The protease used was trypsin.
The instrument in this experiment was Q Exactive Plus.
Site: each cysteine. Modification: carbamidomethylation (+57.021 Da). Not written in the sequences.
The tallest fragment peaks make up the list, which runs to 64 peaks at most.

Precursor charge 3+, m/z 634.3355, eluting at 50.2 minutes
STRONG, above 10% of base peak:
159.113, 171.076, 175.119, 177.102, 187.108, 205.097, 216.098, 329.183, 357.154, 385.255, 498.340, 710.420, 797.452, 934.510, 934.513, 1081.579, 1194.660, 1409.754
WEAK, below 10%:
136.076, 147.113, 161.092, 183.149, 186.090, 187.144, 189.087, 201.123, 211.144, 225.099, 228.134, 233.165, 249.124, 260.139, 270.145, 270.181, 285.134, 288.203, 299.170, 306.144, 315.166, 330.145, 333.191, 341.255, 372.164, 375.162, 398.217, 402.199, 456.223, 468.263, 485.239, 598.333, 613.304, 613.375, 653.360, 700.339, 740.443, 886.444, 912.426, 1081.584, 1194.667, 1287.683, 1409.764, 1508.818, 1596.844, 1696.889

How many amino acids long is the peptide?
17 residues.

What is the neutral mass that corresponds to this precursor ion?
Result 1899.985 Da; calc: (m/z − 1.00728) × 3.

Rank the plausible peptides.
GFTSVSQIFHSPDLPIR (confidence 0.99)

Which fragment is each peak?
159.113	int(SV-CO)
161.092	int(TS-CO)
171.076	int(TS-H2O)
175.119	y1
177.102	a2
183.149	int(LP-CO)
187.108	int(SV)
189.087	int(TS)
205.097	b2
211.144	int(LP)
216.098	int(SQ)
225.099	int(HS)
249.124	int(FT)
285.134	int(FH)
288.203	y2
306.144	b3
315.166	int(VSQ)
329.183	int(SQI)
372.164	int(FHS)
375.162	b4-H2O
385.255	y3
398.217	int(IFH)
402.199	int(SVSQ)
498.340	y4
710.420	y6
797.452	y7
934.510	y8
1081.579	y9
1194.660	y10
1409.754	y12
1508.818	y13
1696.889	y15

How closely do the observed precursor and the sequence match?
Theory gives m/z 634.3354; the error is then +0.2 ppm.

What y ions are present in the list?
y1, y2, y3, y4, y6, y7, y8, y9, y10, y12, y13 and y15.

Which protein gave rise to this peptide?
Serpin family G member 1 (SERPING1, A0A8P0NZC4), residues 345 to 361.

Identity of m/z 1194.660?
The peak at m/z 1194.660 comes from y10, that is, the last 10 residues (IFHSPDLPIR), charge 1+.